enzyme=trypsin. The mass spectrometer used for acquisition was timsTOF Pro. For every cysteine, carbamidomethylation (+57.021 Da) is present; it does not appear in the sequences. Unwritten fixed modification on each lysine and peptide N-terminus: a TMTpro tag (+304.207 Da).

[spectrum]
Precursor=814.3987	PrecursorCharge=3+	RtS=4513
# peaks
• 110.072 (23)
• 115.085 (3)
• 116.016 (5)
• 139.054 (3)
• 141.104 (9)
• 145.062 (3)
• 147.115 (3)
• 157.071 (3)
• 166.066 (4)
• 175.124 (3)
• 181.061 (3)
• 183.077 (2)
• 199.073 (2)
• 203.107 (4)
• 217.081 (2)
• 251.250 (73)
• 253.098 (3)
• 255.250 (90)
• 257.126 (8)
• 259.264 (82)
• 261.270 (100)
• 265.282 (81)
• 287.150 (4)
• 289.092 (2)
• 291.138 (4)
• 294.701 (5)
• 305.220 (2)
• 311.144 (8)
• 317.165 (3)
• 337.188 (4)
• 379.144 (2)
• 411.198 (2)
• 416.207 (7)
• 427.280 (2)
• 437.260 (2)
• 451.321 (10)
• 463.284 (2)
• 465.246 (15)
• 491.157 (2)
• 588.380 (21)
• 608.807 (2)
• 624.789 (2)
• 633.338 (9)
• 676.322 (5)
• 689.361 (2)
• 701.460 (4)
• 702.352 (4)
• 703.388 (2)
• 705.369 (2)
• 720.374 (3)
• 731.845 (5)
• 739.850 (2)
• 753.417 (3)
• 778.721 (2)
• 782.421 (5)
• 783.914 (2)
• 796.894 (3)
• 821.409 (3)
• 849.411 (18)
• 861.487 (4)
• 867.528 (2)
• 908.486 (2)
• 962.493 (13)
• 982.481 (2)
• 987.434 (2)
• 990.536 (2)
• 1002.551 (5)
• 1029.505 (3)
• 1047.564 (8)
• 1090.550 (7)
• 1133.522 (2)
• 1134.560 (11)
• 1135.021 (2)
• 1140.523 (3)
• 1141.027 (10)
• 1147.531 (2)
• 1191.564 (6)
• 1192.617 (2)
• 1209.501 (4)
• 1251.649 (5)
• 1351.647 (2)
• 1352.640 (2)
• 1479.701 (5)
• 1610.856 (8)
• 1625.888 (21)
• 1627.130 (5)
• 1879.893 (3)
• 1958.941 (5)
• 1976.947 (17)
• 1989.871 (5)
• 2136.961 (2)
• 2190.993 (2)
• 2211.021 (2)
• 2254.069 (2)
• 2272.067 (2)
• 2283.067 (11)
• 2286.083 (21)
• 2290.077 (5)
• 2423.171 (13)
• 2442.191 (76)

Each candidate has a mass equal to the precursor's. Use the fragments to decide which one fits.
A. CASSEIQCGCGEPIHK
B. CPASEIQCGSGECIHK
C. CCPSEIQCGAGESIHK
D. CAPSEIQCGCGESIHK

Result: B, CPASEIQCGSGECIHK.

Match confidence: 99%
Peak annotations:
y1	451.321
y2	588.380
y3	701.460
y4	861.487
y5	990.536
y6	1047.564
y9	1351.647
y9++	676.322
y10	1479.701
y11++	796.894
y14	1879.893
y15	1976.947
b1	465.246
b3	633.338
b4	720.374
b5	849.411
b6	962.493
b7	1090.550
y10-NH3++	731.845
y15-H2O	1958.941
b4-H2O	702.352
b15-NH3++	987.434
a5	821.409
immonium H	110.072
y9 isotope	1352.640